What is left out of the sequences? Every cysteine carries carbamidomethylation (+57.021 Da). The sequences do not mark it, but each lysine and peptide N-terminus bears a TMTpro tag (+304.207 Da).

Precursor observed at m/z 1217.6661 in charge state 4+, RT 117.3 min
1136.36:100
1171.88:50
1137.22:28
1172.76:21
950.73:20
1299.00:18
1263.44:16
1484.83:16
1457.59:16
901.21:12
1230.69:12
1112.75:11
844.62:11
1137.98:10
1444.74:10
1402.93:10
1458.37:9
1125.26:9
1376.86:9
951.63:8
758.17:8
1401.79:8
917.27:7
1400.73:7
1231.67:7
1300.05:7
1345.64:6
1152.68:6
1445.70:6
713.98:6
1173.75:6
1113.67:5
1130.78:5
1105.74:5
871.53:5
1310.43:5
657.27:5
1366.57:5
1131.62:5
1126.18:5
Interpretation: AIAANEADAVTLDAGLVYDAYLAPNNLKPVVAEFYGSK via the M+1 peak (0.80)
Measured neutral mass: 4866.635 Da (M+1 peak)
Peak identities: 1136.36: y15^2, 1171.88: y16^2, 950.73: b17^2, 1299.00: b23^2, 1263.44: b22^2, 901.21: b16^2, 1230.69: b10, 844.62: b15^2, 1444.74: b12, 1402.93: y20^2, 1125.26: b20^2, 758.17: y4, 1400.73: y10, 1231.67: b10 iso1, 1445.70: b12 iso1, 1105.74: y7

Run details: Sample organism: Homo sapiens. Recorded for this sample: material: retina (macular punch inferior to fovea); mixed in multiplex: post-mortem interval 12 h and 18 h, 7 donors; fraction: high pH fraction 31% acetonitrile. The protease here was trypsin. How were the spectra acquired? On Orbitrap Eclipse, using CID. Fragment tolerance: 0.5 m/z.